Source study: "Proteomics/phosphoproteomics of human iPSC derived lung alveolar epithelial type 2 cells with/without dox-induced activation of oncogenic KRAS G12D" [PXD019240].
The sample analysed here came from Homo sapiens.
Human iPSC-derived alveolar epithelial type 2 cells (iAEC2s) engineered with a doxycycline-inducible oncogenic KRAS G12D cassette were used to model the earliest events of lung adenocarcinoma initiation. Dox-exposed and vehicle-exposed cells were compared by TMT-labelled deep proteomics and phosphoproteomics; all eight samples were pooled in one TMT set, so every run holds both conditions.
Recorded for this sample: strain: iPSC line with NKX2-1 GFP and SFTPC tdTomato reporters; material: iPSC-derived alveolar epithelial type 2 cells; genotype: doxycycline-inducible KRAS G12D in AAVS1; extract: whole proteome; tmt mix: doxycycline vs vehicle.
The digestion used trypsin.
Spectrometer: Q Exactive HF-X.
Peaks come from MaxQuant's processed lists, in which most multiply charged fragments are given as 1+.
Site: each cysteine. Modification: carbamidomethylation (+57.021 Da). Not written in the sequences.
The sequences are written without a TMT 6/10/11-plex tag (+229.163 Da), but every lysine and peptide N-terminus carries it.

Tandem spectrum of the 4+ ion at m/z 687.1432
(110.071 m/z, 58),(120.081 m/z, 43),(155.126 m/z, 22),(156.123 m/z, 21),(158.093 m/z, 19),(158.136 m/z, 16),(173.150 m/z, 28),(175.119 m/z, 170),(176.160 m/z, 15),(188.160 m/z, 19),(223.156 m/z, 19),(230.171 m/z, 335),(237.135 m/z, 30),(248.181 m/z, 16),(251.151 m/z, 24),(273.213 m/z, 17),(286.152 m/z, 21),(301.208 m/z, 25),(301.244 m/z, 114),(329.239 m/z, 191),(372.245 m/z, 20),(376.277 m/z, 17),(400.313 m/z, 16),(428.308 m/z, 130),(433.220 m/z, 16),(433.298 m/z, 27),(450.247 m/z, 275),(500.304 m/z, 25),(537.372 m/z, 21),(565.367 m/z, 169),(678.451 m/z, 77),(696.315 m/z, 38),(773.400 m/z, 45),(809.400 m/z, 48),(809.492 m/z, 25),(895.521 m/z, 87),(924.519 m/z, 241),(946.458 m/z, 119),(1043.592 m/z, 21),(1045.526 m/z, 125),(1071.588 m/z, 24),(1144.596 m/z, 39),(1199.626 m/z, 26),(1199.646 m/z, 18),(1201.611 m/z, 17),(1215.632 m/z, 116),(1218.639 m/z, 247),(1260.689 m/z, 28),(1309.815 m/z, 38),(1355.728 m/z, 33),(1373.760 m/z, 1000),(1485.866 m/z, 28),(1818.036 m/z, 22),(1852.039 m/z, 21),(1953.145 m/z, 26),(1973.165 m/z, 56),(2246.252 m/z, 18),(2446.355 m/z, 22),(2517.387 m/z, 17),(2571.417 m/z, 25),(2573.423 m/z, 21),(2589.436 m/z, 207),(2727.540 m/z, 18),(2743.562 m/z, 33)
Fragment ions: [(175.119, "y1+ +R"), (895.521, "y5+"), (1260.689, "y8+ +HLD"), (1973.165, "y12+"), (2246.252, "y15+ +ASD"), (301.208, "b1+ +A"), (372.245, "b2+ +A"), (500.304, "b3+ +Q"), (773.400, "b6+ +ASD"), (1485.866, "b10+"), (158.093, "y1-NH3+"), (273.213, "a1+"), (110.071, "imm H"), (120.081, "imm F"), (230.171, "tag ion")]
Candidate: AAQASDLEKIHLDEKSFR (highly likely, 90%)
Modified residues: only the fixed ones
Theoretical neutral mass: 2744.5430 Da
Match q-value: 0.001
Source protein: Transaldolase (TALDO1, P37837)
Species: Homo sapiens
Neutral mass: 2744.544 Da